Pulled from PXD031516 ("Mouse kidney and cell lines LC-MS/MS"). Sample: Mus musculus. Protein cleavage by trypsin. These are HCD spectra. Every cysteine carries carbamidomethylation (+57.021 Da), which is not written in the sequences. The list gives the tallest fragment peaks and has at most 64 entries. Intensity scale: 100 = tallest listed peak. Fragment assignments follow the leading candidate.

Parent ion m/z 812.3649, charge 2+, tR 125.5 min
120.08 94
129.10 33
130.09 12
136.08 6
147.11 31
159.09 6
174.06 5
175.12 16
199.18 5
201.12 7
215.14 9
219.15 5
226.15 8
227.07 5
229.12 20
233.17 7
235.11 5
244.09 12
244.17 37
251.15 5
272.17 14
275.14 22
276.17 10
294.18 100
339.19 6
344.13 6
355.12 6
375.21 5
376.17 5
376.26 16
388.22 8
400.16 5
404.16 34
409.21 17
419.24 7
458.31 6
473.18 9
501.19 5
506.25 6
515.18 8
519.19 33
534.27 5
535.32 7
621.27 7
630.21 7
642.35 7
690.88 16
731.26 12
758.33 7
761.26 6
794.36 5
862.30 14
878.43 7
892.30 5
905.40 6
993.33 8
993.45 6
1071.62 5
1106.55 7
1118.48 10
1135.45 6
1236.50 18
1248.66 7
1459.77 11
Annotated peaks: 147.11 -> y(1) +K; 244.17 -> y(2) +P; 375.21 -> y(3) +M; 506.25 -> y(4) +M; 621.27 -> y(5) +D; 758.33 -> y(6) +H; 905.40 -> y(7) +F; 1135.45 -> y(9) +DD; 1236.50 -> y(10) +T; 275.14 -> b(2) +(fo)-VF; 388.22 -> b(3) +I; 1118.48 -> b(9); 129.10 -> y(1)-18; 130.09 -> y(1)-17; 226.15 -> y(2)-18; 400.16 -> int(DFH); 120.08 -> imm(F)
Suggested sequence: (fo)-VFITDDFHDMMPK
Estimated probability: 85%
Also possible: something else (15%)
Modifications: formylation on the N-terminus | Monoisotopic mass: 1622.7109 Da | Matched intensity: 37% | Cleavages seen: 10 of 12 | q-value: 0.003 | From protein: Endoplasmin (Hsp90b1, P08113) | Species: Mus musculus | Order not shown by the fragments: V1-F2